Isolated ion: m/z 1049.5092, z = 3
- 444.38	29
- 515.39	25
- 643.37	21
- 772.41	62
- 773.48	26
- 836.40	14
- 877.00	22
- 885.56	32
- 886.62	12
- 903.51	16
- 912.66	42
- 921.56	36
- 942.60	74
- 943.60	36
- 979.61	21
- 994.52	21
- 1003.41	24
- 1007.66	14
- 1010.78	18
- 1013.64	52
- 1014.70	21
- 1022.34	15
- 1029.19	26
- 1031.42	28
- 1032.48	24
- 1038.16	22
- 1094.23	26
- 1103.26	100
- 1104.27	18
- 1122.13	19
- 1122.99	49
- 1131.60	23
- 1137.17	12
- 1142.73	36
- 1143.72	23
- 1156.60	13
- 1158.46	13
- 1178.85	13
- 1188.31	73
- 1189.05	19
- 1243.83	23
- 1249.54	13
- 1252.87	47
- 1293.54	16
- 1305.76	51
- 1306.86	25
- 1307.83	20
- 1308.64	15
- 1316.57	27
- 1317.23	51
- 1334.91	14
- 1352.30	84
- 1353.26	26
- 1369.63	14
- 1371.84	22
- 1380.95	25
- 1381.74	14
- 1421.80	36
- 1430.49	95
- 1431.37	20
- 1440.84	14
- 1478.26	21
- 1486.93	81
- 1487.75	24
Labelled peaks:
444.38 y4
515.39 y5
643.37 y6
772.41 y7
885.56 y8
942.60 y9
1013.64 y10
1142.73 y11
1305.76 y12
1369.63 b15
1440.84 b16
921.56 b21(2+)
1103.26 b24(2+)
1131.60 b25(2+)
1188.31 b26(2+)
1252.87 b27(2+)
1316.57 b28(2+)
1352.30 b29(2+)
1380.95 b30(2+)
1486.93 b32(2+)
877.00 b20-18(2+)
912.66 b21-18(2+)
1094.23 b24-18(2+)
1243.83 b27-18(2+)
1371.84 b30-18(2+)
1430.49 y30(2+) or b31(2+)
886.62 y8 iso1
943.60 y9 iso1
1014.70 y10 iso1
1143.72 y11 iso1
1306.86 y12 iso1
Potential peptides:
* TDAGAQAASSHTGTIAGSDAAYEAGLEQAGVIR, 99%
Modified residues: none
Formula: C130H208N40O51
Share of listed intensity explained: 64%
Backbone bonds with an ion: 13 of 32
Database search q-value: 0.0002
Observed mass: 3145.506 Da

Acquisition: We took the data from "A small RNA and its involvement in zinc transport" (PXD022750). Sampled organism(s): Haloferax volcanii. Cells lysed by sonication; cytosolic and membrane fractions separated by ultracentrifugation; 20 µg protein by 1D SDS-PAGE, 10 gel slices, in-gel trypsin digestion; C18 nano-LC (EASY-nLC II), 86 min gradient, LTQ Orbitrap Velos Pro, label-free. Sample details: strain: H66; genotype: wild type; material: cells; extract: cytosolic fraction; medium: Hv-Ca medium with uracil; time: exponential phase (OD650 0.6-0.74). Protein digestion was performed with trypsin. The spectra come from LTQ Orbitrap Velos, and fragmentation was by CID. Fragments were measured at unit resolution, so match them within 0.5 m/z.